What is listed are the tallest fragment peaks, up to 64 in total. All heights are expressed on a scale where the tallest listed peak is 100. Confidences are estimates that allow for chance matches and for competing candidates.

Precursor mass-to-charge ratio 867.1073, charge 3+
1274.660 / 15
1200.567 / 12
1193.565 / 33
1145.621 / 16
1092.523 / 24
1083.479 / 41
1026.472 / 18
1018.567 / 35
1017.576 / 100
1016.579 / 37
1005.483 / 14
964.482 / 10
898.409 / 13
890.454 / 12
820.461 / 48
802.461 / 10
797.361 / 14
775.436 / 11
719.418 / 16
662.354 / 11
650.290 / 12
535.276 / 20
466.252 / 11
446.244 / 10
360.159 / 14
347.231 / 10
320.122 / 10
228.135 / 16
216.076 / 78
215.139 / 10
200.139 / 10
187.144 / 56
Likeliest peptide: NLGIHIATPVFDGATSDDLWETVK
Confidence in the match: 0.90
Alternatives: -
Modified residues: none
Chemical formula: C117H179N29O38
Precursor error: +1.3 ppm
Cleavages seen: 11 of 23
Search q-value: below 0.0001
Protein match: DNA-directed RNA polymerase subunit beta (rpoB, Q8DS46)
Protein positions: 978-1001
Protein's organism: Streptococcus mutans
Measured neutral mass: 2598.300 Da
Ions assigned: 347.231 y3 +TVK | 662.354 y5 +WE | 775.436 y6 +L | 890.454 y7 +D | 1005.483 y8 +D | 1092.523 y9 +S | 1193.565 y10 +T | 228.135 b2 +NL | 719.418 b7 | 820.461 b8 +T | 1016.579 b10 +PV | 802.461 b8-H2O | 200.139 a2 | 320.122 int FDG

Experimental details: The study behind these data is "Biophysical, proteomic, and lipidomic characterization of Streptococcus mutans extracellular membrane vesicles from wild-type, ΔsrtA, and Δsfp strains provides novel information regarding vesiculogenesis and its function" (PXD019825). Sample origin: Streptococcus mutans serotype C. Enzymatic digestion was performed using trypsin. The peptides were measured on Q Exactive HF.